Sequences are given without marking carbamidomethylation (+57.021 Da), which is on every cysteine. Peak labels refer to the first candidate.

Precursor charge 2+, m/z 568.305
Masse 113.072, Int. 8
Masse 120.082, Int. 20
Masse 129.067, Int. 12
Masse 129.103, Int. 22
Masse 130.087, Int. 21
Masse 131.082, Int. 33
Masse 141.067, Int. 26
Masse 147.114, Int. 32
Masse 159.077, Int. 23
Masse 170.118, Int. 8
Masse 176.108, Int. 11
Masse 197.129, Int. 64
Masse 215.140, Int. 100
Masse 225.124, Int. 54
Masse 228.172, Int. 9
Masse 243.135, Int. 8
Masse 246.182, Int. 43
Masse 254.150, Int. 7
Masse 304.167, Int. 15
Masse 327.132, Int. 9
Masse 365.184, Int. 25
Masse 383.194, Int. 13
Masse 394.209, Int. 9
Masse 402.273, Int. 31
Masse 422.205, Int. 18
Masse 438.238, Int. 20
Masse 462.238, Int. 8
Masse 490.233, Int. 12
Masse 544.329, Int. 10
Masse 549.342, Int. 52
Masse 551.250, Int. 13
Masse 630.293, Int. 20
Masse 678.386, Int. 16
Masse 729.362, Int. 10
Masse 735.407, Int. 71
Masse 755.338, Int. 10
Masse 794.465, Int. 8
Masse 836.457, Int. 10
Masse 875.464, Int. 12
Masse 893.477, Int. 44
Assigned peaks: {"y1 +K": 147.114, "y2 +V": 246.182, "y4 +GV": 402.273, "y5 +F": 549.342, "y6 +Q(deam)": 678.386, "y7 +G": 735.407, "y8 +T": 836.457, "y9 +G": 893.477, "b2 +EL": 243.135, "y1-H2O": 129.103, "y1-NH3": 130.087, "y2-H2O": 228.172, "y9-H2O": 875.464, "y9-H2O^2": 438.238, "b2-H2O": 225.124, "b4-H2O": 383.194, "a2": 215.140, "GT-CO internal": 131.082, "GT-H2O internal": 141.067, "GT internal": 159.077, "FGV internal": 304.167, "imm F": 120.082}
Proposed sequence: ELGTGQ(deam)FGVVK (prob. 99%)
Mods: deamidation on Q6 | Formula: C51H82N12O17 | Calculated mass: 1134.5921 Da | Explained intensity: 72% | From protein: Tyrosine-protein kinase BTK (BTK, Q06187) | Species: Homo sapiens

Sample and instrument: The sample was obtained from Homo sapiens. Enzyme used for proteolysis: trypsin. Fragmentation = HCD.